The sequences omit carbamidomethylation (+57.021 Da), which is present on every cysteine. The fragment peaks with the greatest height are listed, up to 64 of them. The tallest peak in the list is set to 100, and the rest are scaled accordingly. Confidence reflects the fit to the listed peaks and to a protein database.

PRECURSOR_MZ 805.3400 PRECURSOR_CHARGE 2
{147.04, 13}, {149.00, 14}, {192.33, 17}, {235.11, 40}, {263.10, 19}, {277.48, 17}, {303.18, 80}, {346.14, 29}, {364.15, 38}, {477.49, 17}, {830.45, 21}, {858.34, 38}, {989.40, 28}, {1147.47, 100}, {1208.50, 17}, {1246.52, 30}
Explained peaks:
mz,ion
303.18,y2 +QR
858.34,y7
989.40,y8 +M
1147.47,y10 +SA
1246.52,y11 +V
263.10,b2 +DF
364.15,b3 +T
346.14,b3-18
235.11,a2
Interpretation: DFTVSAMHGDMDQR
Confidence: good
Alternative assignments: none close
Modifications: none; Precursor mass error: -0.4 ppm; Matched intensity: 78%; Bond coverage: 6 of 13; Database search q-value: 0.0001

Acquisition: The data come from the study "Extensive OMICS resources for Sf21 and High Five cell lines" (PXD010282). The study covers Spodoptera frugiperda and Trichoplusia ni. Conditions of this sample: strain: High Five; material: cells; extract: tryptic peptides, high pH reversed-phase prefractionated; method: MaxQuant Andromeda peak list, HCD FTMS. Enzymatic digestion was performed using trypsin. These are deconvoluted peaks, so an ion of higher charge, the precursor included, can appear at its 1+ m/z.